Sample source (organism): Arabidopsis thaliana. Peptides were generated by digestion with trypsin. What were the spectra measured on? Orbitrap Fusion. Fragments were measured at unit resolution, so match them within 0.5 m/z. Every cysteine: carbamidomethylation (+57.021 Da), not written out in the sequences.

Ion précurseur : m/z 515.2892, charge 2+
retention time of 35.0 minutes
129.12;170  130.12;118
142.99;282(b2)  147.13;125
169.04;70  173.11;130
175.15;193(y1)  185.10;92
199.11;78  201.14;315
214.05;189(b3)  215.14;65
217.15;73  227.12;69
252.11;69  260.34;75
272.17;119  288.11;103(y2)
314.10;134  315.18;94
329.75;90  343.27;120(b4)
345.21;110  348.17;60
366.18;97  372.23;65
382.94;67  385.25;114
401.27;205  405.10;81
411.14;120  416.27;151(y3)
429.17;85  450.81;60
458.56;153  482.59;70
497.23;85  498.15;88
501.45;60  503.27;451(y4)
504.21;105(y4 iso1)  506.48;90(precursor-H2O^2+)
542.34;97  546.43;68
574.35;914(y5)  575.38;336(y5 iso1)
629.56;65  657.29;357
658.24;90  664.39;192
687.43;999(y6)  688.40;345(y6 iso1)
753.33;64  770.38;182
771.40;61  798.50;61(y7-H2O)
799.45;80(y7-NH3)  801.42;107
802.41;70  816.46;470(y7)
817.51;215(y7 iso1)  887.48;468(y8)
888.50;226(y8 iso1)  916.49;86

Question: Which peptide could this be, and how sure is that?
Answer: AAAELASQLR
Est. probability: 99%

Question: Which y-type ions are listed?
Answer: y1, y2, y3, y4, y5, y6, y7 and y8.

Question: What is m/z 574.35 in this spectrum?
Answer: That peak, m/z 574.35, is y5: the last 5 residues (ASQLR), charge 1+.